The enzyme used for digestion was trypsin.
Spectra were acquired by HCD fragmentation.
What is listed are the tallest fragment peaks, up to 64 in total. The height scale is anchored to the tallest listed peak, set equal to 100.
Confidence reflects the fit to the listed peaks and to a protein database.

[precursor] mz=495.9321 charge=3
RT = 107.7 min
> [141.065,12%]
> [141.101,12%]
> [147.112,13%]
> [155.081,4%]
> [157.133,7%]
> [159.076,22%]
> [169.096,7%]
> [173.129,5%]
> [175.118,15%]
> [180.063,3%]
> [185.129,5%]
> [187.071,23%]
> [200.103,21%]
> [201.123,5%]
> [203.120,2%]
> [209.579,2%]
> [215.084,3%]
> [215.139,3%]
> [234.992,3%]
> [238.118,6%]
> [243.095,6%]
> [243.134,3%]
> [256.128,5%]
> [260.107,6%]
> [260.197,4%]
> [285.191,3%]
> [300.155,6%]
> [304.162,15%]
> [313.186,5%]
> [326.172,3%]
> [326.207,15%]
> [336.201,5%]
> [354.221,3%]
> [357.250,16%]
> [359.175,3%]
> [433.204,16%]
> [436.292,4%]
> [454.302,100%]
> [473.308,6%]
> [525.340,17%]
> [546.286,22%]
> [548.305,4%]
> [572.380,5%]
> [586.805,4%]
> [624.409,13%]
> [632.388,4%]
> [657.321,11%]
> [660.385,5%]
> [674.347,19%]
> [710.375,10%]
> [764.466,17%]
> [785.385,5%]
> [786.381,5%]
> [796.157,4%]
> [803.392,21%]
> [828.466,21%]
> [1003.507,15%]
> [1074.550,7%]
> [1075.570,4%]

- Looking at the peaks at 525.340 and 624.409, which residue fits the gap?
  The interval measures 99.069 and matches valine (V), residue mass 99.068.

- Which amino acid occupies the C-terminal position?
  Lysine, K.

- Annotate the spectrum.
  147.112 → y1
260.197 → y2
357.250 → y3
454.302 → y4
525.340 → y5
624.409 → y6
828.466 → y8
187.071 → b2
300.155 → b3
436.292 → y4-18
764.466 → y8-64
159.076 → a2
260.107 → internal-AGM
359.175 → internal-AGMV

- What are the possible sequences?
  GEIAGMVGM[+15.9949]VAPPLK (confidence 0.98)

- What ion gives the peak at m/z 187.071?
  That peak, m/z 187.071, is b2: the first 2 residues (GE), charge 1+.